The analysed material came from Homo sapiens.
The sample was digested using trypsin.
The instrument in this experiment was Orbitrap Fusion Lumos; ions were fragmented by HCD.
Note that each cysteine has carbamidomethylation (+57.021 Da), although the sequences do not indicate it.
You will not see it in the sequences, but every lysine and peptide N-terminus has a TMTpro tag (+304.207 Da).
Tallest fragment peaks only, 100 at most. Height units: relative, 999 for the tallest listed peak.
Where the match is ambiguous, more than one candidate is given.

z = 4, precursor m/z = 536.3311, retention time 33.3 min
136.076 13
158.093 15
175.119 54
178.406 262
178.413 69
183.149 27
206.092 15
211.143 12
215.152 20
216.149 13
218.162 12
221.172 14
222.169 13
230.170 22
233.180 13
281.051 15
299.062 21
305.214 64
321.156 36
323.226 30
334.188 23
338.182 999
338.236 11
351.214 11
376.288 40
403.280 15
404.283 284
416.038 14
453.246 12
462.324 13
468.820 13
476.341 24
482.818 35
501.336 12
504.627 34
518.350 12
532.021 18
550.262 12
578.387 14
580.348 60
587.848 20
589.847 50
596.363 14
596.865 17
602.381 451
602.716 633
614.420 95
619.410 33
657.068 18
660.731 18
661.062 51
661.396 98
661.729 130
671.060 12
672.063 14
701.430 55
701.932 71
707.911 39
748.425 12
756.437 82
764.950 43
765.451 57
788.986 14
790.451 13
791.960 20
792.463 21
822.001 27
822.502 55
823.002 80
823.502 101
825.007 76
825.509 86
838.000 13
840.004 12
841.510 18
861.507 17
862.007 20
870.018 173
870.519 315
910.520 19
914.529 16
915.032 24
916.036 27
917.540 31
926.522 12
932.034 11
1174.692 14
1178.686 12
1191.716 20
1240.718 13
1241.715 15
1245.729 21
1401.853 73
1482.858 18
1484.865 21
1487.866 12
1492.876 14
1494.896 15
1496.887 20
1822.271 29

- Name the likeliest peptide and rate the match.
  {"VPIPPRPVKPDYR": "very strong, 98%"}

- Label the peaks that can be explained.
  Y immonium 136.076
y1-NH3 158.093
y1 175.119
internal PI-CO 183.149
internal PI 211.143
cleaved tag 305.214
y2-NH3 321.156
y2 338.182
internal PPR 351.214
a1 376.288
b1 404.283
b6^2 482.818
b2 501.336
y4 550.262
y12^3 580.348
y7^2 589.847
b11^3 602.381
b11^3+i 602.716
b3 614.420
y9-NH3^2 707.911
y10-NH3^2 756.437
y10^2 764.950
y10^2+i 765.451
internal PVKPD 841.510
y12-NH3^2 861.507
y12-NH3^2+i 862.007
y12^2 870.018
y12^2+i 870.519
y7 1178.686

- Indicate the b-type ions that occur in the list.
  b1, b2, b3, b6 and b11.

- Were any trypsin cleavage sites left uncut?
  None were missed.